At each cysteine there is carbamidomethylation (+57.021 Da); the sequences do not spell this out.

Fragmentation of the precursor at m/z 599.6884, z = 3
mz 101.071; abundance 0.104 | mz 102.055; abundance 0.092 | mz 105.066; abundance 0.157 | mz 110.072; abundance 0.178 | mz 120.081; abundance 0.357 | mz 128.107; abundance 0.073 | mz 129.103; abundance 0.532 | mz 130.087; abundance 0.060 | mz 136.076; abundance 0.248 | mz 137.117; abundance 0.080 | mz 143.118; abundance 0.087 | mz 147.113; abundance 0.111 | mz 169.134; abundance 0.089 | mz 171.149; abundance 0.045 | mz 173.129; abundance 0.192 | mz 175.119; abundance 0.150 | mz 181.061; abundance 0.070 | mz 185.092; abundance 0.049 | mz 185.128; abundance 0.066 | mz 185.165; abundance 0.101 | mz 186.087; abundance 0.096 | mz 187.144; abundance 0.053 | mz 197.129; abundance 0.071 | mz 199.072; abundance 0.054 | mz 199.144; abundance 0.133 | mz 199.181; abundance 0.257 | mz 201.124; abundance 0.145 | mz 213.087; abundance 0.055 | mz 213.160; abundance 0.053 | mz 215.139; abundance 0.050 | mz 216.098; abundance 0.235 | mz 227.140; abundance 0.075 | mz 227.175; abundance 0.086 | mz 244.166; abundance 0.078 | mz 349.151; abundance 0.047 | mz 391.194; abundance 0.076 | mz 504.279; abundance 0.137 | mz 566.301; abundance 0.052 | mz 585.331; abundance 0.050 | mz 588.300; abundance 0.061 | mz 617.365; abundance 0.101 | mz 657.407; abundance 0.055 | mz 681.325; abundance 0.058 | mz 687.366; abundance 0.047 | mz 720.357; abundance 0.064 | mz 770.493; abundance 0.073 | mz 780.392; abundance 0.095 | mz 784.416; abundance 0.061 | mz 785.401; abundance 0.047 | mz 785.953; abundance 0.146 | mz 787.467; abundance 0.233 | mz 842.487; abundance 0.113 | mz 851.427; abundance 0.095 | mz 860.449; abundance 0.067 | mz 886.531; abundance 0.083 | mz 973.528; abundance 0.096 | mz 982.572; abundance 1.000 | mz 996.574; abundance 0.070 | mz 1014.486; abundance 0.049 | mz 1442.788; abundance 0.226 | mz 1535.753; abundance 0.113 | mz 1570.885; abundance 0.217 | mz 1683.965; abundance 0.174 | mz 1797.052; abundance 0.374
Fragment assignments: 102.055 -> immonium E, 169.134 -> b3-H2O++, 175.119 -> y1, 199.181 -> a2, 227.140 -> b4-NH3++, 227.175 -> b2, 391.194 -> y3, 504.279 -> y4, 585.331 -> b5, 617.365 -> y5, 787.467 -> y7, 842.487 -> y15++, 886.531 -> y8, 1442.788 -> y13, 1570.885 -> y14, 1683.965 -> y15, 1797.052 -> p
Interpretation: LLKDDTKPVGLLLSER
Estimated confidence: 99%
Runners-up: none close
Theoretical neutral mass: 1796.0407 Da | Error: +1.5 ppm | Share of listed intensity explained: 30% | Bond coverage: 10 of 15 | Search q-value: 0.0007 | Protein match: Protein BCCIP homolog (BCCIP, E1BUA8) | Location: 158-173 | Stretches of unproven order: T6-P8, G10-L11, S14-E15

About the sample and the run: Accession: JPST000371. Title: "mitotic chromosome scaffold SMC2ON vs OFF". Taxonomy: Gallus gallus. Sample details: material: mitotic chromosome scaffold; silac mix: SMC2 on versus SMC2 off. The protease used was trypsin. Instrument = LTQ Orbitrap Velos.